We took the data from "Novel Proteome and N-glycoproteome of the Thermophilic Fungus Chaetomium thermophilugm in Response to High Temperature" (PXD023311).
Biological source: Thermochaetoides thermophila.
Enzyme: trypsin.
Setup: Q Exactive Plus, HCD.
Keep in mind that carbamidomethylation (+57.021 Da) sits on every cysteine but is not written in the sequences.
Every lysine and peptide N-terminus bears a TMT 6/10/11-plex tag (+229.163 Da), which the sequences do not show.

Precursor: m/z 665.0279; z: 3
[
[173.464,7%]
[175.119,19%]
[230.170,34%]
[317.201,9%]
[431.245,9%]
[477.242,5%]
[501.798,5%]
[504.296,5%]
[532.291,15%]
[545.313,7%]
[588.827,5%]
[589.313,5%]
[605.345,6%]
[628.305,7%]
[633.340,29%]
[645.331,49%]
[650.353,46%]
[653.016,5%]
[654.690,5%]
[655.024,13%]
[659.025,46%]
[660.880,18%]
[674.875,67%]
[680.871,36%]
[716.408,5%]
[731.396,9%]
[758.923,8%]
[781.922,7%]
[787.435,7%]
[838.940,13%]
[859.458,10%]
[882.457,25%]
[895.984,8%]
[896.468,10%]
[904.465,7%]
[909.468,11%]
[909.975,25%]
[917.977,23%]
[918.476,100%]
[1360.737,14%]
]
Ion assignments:
y1 175.12
intact tag 230.17
b1 317.20
b2 431.25
y5 477.24
y8²⁺ 501.80
a3 504.30
b3 532.29
y9²⁺ 545.31
y10²⁺ 588.83
a4 605.35
y7-NH3 628.31
b4 633.34
y7 645.33
p-H2O³⁺ 659.03
b9²⁺ 674.88
y12²⁺ 680.87
internal PSSSK 716.41
y13²⁺ 731.40
b11²⁺ 758.92
y14²⁺ 781.92
b12²⁺ 787.44
y15²⁺ 838.94
b14²⁺ 859.46
b7 904.47
b15²⁺ 909.98
y12 1360.74
Leading candidate: SNTTPSSSKPAGGSTR, secure
Modifications: only the fixed ones | Chemical formula: C76[13C]8H143N23[15N]2O30 | Monoisotopic mass: 1992.0642 Da | Precursor mass error: -1.2 ppm | Share of listed intensity explained: 62% | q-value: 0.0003 | Source protein: tRNA pseudouridine synthase 1 (CTHT_0021520, G0S3J9) | Residues: 46-61 | Measured neutral mass: 1992.062 Da